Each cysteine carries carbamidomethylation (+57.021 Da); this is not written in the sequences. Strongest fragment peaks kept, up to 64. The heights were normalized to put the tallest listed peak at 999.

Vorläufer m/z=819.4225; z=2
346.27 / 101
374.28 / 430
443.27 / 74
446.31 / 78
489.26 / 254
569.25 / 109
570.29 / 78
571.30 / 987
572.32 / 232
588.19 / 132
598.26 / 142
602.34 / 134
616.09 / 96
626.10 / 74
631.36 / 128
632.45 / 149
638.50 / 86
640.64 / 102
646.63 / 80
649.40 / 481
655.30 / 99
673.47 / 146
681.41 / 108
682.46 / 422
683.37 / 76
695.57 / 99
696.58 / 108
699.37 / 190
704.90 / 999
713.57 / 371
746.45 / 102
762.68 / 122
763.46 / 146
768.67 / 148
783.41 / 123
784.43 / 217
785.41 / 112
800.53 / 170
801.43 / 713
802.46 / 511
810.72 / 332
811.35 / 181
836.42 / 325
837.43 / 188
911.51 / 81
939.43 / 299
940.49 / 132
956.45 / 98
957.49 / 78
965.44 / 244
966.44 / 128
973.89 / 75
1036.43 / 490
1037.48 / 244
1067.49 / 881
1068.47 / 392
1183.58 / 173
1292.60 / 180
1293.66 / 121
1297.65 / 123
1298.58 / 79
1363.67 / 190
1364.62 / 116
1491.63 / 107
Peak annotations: y3 +AQK (346.27), y5 +PQ (571.30), y6 +Q (699.37), y7 +H (836.42), y8 +E (965.44), y9 +A (1036.43), y10 +F (1183.58), y11 +N (1297.65), y11 2+ (649.40), y12 2+ +Q (713.57), b5 (602.34), b8 +AEH (939.43), b9 +Q (1067.49), b11 +PQ (1292.60), b12 +A (1363.67), b12 2+ (682.46), b13 +Q (1491.63), b13 2+ (746.45), y6-H2O (681.41), b6-H2O (655.30), b7-H2O (784.43), b6 or b12-H2O 2+ (673.47), precursor-H2O 2+ (810.72), y5 iso1 (572.32), y7 iso1 (837.43), b8 iso1 (940.49), y8 iso1 (966.44), y9 iso1 (1037.48), b9 iso1 (1068.47), b11 iso1 (1293.66), y11 iso1 (1298.58), b12 iso1 (1364.62)
First choice: IVQNFAEHQPQAQK, near certain
PTMs: none; Molecular formula: C72H112N22O22; Theoretical neutral mass: 1636.8322 Da; Intensity explained: 59%; Backbone bonds with an ion: 11 of 13

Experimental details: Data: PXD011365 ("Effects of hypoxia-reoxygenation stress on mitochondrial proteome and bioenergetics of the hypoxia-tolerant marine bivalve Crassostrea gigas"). Taxonomy: Magallana gigas. The sample was digested using trypsin. The fragment scans are low resolution (about ±0.5 m/z).